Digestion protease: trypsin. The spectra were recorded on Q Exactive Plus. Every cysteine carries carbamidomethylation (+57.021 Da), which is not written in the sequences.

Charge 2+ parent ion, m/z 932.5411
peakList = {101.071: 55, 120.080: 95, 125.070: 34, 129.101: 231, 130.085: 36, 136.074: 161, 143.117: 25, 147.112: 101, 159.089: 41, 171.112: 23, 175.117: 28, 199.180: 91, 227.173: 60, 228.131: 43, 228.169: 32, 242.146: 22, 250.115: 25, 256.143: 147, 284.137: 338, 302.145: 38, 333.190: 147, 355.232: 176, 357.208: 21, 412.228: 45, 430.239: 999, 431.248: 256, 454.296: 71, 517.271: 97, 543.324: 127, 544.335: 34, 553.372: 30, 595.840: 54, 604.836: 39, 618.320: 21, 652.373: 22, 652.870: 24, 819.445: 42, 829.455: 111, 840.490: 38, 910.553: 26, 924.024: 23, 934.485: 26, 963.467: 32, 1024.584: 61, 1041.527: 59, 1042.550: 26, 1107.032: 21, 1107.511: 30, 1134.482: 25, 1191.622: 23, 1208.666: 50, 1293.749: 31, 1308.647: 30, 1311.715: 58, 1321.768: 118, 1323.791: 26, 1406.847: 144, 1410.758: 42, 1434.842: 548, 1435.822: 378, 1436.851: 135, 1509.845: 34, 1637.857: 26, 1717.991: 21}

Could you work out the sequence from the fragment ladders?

The precursor appears at m/z 932.5411 with charge 2+; its neutral mass is 1863.068 Da.

The y series is read from the C-terminus and starts from water plus a proton (19.018):
y1 147.112: +128.094 = K
y2 333.190: +186.078 = W
y3 430.239: +97.049 = P
y4 543.324: +113.085 = L/I
y ion 840.490: +297.166 = residues not identified by this step
y ion 1311.715: +471.225 = residues not identified by this step
y ion 1509.845: +198.130 = maybe V + V
From the end of the y ladder to the whole peptide (MH+): 354.23 = residues not identified by this step

b series (read from the N-terminus; start 1.007, a proton):
b2 227.173: +226.166 = maybe L/I + L/I
b3 355.232: +128.059 = Q
b4 454.296: +99.064 = V
b5 553.372: +99.076 = V
b ion 910.553: +357.181 = residues not identified by this step
b ion 1024.584: +114.031 = N
b ion 1208.666: +184.082 = a gap that could be P + S
b ion 1321.768: +113.102 = L/I
b ion 1434.842: +113.074 = L/I
b ion 1717.991: +283.149 = a gap that could be P + W
Subtracting water and the last b ion from MH+: 128.07 = K

Sequence with mass gaps: [gap 226.166]QVV[gap 357.181]N[gap 184.082]LLPWK. Read L as L or I.

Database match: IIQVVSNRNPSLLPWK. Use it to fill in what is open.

II weighs 226.168, for the gap of 226.166.
SNR weighs 357.176, for the gap of 357.181.
PS weighs 184.085, for the gap of 184.082.
The whole peptide comes to 1863.073 Da, against 1863.068 measured.

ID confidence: almost certain, 99%
Matched peaks: 147.112 (y1 +K) | 333.190 (y2 +W) | 430.239 (y3 +P) | 543.324 (y4 +L) | 840.490 (y7 +PSL) | 1311.715 (y11) | 1410.758 (y12 +V) | 1509.845 (y13 +V) | 819.445 (y14^2 +Q) | 227.173 (b2 +II) | 355.232 (b3 +Q) | 454.296 (b4 +V) | 553.372 (b5 +V) | 910.553 (b8 +SNR) | 1024.584 (b9 +N) | 1208.666 (b11 +PS) | 604.836 (b11^2) | 1321.768 (b12 +L) | 1434.842 (b13 +L) | 1717.991 (b15 +PW) | 129.101 (y1-H2O) | 130.085 (y1-NH3) | 1191.622 (b11-NH3) | 595.840 (b11-H2O^2) | 652.373 (b12-H2O^2) | 652.870 (b12-NH3^2) | 199.180 (a2) | 1293.749 (a12) | 1406.847 (a13) | 924.024 (p-NH3^2) | 228.131 (int(QV)) | 256.143 (int(PW-CO)) | 284.137 (int(PW)) | 101.071 (Imm-Q) | 159.089 (Imm-W)